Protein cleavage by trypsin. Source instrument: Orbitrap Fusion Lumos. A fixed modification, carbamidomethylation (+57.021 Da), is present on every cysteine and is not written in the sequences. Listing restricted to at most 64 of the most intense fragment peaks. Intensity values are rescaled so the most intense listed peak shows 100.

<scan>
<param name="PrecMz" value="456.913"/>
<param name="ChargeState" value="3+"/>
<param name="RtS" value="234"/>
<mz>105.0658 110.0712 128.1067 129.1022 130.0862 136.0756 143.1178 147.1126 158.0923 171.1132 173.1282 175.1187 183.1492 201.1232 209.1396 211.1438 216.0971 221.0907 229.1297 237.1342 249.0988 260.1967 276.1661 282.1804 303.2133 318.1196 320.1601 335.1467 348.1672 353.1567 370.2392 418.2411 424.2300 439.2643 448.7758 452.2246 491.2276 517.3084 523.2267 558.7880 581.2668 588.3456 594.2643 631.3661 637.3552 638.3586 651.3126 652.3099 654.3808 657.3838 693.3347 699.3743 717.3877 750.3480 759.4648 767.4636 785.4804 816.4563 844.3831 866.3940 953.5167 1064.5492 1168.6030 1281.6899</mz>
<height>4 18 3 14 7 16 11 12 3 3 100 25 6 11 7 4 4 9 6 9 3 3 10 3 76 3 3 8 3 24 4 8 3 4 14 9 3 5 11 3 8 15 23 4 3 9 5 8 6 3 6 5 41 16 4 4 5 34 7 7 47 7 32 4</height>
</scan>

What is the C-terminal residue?
Arginine, R.

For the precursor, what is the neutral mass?
A neutral mass of 1367.717 Da follows from (m/z − 1.00728) × 3.

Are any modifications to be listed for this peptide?
No, none to report.

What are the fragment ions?
110.0712 Imm-H; 143.1178 int(AV-CO); 158.0923 y1-NH3+; 171.1132 int(AV); 173.1282 a2+; 175.1187 y1+; 201.1232 b2+; 209.1396 int(HV-CO); 216.0971 int(SQ); 237.1342 int(HV); 303.2133 y2+; 335.1467 int(SQH-H2O); 353.1567 int(SQH); 418.2411 y3+; 452.2246 int(SQHV); 517.3084 y4+; 588.3456 y5+; 699.3743 y6-H2O+; 717.3877 y6+; 816.4563 y7+; 953.5167 y8+; 1064.5492 y9-NH3+; 1168.6030 y10+; 1281.6899 y11+

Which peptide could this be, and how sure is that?
#1 SLSQHVEAVDKR | 99%

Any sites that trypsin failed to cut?
1 missed: after K11.

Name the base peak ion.
mz=173.1282; ion=a2+; description=the first 2 residues (SL), charge 1+, minus CO

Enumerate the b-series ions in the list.
b2.

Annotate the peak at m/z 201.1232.
The m/z 201.1232 peak is b2+, meaning the first 2 residues (SL), charge 1+.